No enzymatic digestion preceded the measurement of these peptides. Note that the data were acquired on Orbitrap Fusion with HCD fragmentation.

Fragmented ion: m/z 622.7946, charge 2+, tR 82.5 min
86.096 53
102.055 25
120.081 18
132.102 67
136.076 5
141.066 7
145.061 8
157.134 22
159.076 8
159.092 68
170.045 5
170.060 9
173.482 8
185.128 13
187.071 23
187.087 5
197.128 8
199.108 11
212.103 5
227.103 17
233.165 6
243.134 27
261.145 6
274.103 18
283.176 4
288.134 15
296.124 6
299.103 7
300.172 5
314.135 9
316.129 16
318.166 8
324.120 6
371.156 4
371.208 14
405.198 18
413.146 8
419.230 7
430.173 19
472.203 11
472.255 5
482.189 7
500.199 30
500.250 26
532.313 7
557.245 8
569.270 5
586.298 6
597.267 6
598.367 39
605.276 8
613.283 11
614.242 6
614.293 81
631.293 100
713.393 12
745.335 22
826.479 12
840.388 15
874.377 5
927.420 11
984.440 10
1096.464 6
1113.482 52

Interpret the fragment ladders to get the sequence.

The precursor appears at m/z 622.7946 with charge 2+; its neutral mass is 1243.575 Da.

y series, C-terminal end first, starting from the mass of water plus a proton (19.018):
y1 132.102: +113.084 = L/I
y2 261.145: +129.043 = E
y3 318.166: +57.021 = G
y4 405.198: +87.032 = S
y6 631.293: +226.095 = tentatively E + P, order unknown
y7 745.335: +114.042 = N
y8 874.377: +129.042 = E
Between the last y ion and the whole peptide (MH+): 370.20 = residues left unassigned

In the b series, reading runs from the N-terminus and begins at a proton (1.007):
b2 185.128: +184.121 = tentatively A + L/I, order unknown
b3 371.208: +186.080 = W
b4 500.250: +129.042 = E
b5 614.293: +114.043 = N
b7 840.388: +226.095 = tentatively E + P, order unknown
b8 927.420: +87.032 = S
b9 984.440: +57.020 = G
b10 1113.482: +129.042 = E
From the last b ion up to MH+ less water: 113.09 = L/I

Combined: <184.121>WEN<226.095>SGEL. These steps give only the mass of each gap. Mass does not tell L from I, so L stands for either.

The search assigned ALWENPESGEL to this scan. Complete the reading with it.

- AL: calculated 184.121, observed 184.121
- PE: calculated 226.095, observed 226.095
The whole peptide comes to 1243.572 Da, against 1243.575 measured.

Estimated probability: 99%
Ions assigned:
* 132.102 = y1
* 261.145 = y2
* 318.166 = y3
* 405.198 = y4
* 631.293 = y6
* 745.335 = y7
* 874.377 = y8
* 185.128 = b2
* 371.208 = b3
* 500.250 = b4
* 614.293 = b5
* 840.388 = b7
* 927.420 = b8
* 984.440 = b9
* 1113.482 = b10
* 243.134 = y2-H2O
* 613.283 = y6-H2O
* 597.267 = b5-NH3
* 1096.464 = b10-NH3
* 157.134 = a2
* 472.255 = a4
* 586.298 = a5
* 145.061 = internal SG
* 159.076 = internal GE-CO
* 187.071 = internal GE
* 199.108 = internal PE-CO
* 212.103 = internal NP
* 227.103 = internal PE
* 274.103 = internal ESG
* 288.134 = internal WE-CO
* 296.124 = internal PES-H2O
* 300.172 = internal LW
* 314.135 = internal PES
* 316.129 = internal WE
* 371.156 = internal PESG
* 430.173 = internal WEN
* 500.199 = internal PESGE
* 86.096 = imm. L/I
* 102.055 = imm. E
* 159.092 = imm. W